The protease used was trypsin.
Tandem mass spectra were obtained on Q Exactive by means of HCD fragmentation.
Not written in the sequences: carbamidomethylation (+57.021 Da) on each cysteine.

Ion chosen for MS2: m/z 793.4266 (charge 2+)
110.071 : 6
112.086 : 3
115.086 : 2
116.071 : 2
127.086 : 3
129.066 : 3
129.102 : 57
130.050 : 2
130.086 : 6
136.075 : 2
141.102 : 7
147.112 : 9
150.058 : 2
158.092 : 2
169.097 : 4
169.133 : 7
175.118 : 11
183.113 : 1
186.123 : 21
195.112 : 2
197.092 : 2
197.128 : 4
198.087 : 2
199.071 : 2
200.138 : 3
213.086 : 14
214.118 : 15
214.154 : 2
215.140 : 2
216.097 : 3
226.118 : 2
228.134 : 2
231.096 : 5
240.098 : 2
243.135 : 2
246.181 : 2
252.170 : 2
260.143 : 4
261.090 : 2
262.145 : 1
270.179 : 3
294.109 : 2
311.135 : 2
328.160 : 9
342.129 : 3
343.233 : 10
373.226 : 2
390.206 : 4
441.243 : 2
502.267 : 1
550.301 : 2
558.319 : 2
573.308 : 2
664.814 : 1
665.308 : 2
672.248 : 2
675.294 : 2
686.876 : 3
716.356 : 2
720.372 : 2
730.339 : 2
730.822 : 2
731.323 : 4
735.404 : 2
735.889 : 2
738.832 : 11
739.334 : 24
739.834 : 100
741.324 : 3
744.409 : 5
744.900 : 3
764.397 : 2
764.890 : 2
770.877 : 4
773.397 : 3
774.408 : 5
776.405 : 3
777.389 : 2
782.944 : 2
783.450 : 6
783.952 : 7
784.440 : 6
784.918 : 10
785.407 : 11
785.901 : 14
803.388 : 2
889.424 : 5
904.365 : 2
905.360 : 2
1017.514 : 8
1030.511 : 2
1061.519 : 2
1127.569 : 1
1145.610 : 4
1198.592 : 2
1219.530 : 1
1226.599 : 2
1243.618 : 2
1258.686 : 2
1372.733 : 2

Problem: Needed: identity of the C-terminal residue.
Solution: That is lysine (K).

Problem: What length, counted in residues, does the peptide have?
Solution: Residue count: 14.

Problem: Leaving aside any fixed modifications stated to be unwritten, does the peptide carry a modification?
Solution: No, there is none to report.

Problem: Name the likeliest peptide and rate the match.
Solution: NVNLKKDSENTPVK (high, 99%)

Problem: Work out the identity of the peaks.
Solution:
129.102  y1-18
130.086  y1-17
147.112  y1
186.123  a2
197.092  b2-17
214.118  b2
246.181  y2
311.135  b3-17
328.160  b3
343.233  y3
441.243  b4
558.319  y5
573.308  y10(2+)
686.876  y12(2+)
720.372  b13(2+)
784.918  parent-17(2+)
889.424  y8
1017.514  y9
1145.610  y10
1226.599  b11-17
1243.618  b11
1258.686  y11
1372.733  y12

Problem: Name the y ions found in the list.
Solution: y1, y2, y3, y5, y8, y9, y10, y11 and y12.

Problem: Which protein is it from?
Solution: SWI/SNF complex subunit SMARCC1 (SMARCC1, Q92922), residues 388 to 401.

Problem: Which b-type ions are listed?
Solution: b2, b3, b4, b11 and b13.

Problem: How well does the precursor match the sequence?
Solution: Theoretical m/z 793.4308; mass error -5.3 ppm.